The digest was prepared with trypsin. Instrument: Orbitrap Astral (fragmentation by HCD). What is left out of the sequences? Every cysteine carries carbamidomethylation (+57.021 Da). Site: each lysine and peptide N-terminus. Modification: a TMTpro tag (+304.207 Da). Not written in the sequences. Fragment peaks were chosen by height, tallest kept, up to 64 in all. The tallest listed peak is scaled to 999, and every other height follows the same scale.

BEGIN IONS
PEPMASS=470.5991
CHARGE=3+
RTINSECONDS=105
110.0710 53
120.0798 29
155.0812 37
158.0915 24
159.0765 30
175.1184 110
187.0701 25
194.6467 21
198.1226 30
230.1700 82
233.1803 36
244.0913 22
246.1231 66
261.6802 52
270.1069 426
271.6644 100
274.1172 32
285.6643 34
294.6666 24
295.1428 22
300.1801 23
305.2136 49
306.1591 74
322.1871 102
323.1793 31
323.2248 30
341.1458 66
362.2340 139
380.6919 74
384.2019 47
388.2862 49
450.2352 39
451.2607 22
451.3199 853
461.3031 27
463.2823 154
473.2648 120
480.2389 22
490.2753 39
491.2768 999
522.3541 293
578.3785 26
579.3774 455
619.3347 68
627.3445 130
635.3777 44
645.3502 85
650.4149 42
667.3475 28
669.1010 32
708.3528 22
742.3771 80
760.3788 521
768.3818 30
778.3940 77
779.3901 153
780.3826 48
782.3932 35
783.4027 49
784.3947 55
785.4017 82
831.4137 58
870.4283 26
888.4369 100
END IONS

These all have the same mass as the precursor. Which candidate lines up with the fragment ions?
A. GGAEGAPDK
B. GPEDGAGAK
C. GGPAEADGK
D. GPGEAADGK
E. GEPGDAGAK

Choice E, GEPGDAGAK. The number of matched b and y ions is 3 for A, 9 for B, 2 for C, 3 for D and 11 for E.

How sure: very high, 99%
Assignments:
155.0812 → int(PG)
159.0765 → int(DA-CO)
187.0701 → int(DA)
244.0913 → int(GDA)
261.6802 → y2(2+)
270.1069 → int(PGD)
305.2136 → intact tag
341.1458 → int(PGDA)
362.2340 → b1
451.2607 → y7-H2O(2+)
451.3199 → y1
463.2823 → a2
473.2648 → b2-H2O
491.2768 → b2
522.3541 → y2
579.3774 → y3
627.3445 → b4-H2O
645.3502 → b4
650.4149 → y4
760.3788 → b5
831.4137 → b6
870.4283 → b7-H2O
888.4369 → b7